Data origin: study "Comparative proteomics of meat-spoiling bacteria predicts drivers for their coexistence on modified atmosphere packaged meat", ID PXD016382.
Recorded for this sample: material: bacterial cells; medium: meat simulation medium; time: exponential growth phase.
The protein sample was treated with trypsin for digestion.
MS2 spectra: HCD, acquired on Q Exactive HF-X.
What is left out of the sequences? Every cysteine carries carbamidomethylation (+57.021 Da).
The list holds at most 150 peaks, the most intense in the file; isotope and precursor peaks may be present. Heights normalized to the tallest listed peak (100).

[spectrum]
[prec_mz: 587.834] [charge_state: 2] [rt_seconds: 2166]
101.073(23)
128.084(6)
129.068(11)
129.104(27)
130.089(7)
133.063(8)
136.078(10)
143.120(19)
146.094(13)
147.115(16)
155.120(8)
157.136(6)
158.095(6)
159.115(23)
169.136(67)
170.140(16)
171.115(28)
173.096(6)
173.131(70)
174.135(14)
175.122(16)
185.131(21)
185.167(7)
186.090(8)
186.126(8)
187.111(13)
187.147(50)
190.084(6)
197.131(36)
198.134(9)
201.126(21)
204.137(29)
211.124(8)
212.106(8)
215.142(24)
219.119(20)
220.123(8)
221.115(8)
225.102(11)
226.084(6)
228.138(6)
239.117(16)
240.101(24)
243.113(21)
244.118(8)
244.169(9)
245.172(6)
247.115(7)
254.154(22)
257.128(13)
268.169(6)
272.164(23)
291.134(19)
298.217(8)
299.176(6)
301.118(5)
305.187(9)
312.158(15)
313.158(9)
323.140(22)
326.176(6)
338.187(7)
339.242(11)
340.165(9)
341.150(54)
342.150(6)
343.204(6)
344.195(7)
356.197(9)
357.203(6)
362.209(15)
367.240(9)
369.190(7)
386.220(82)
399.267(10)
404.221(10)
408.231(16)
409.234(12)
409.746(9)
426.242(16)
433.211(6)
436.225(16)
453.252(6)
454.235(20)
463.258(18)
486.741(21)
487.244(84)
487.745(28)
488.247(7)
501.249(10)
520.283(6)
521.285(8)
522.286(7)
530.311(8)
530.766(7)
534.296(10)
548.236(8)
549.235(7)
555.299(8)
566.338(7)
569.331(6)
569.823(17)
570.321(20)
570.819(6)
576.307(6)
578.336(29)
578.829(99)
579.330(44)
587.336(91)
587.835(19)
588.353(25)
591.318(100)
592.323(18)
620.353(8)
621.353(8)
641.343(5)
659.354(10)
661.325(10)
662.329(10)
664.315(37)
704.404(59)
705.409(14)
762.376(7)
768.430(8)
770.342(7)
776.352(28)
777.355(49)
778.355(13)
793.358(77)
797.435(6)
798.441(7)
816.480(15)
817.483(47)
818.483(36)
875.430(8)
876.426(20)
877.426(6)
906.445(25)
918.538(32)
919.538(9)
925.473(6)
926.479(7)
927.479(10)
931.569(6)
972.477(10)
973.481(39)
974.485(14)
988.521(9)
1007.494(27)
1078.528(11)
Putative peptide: QQTLLGATGTGK
How sure: almost certain
Modified residues: none
Calculated monoisotopic mass: 1173.6354 Da
Cleavages seen: 10 of 11
Source protein: UvrABC system protein B (uvrB, A0A1D2LJC5)
Protein positions: 35-46
Measured neutral mass: 1173.653 Da
Ion assignments: 101.073 is a1, 129.104 is y1-H2O, 130.089 is y1-NH3, 147.115 is y1, 186.126 is y2-H2O, 187.111 is y2-NH3, 204.137 is y2, 239.117 is b2-H2O, 240.101 is b2-NH3, 257.128 is b2, 305.187 is y3, 340.165 is b3-H2O, 341.150 is b3-NH3, 342.150 is b3-NH3 iso1, 343.204 is QTL internal, 344.195 is y4-H2O, 362.209 is y4, 453.252 is b4-H2O, 454.235 is b4-NH3, 463.258 is y5, 534.296 is y6, 566.338 is b5-H2O, 578.829 is precursor-H2O^2, 579.330 is precursor-H2O^2 iso1, 587.835 is precursor^2, 591.318 is y7, 592.323 is y7 iso1, 704.404 is y8, 705.409 is y8 iso1, 817.483 is y9, 818.483 is y9 iso1, 918.538 is y10, 919.538 is y10 iso1
Further peaks fit a co-eluting peptide: TVPVDIDNDGK [z=2] - 201.126 is b2, 433.211 is y4, 548.236 is y5, 661.325 is y6, 776.352 is y7, 972.477 is y9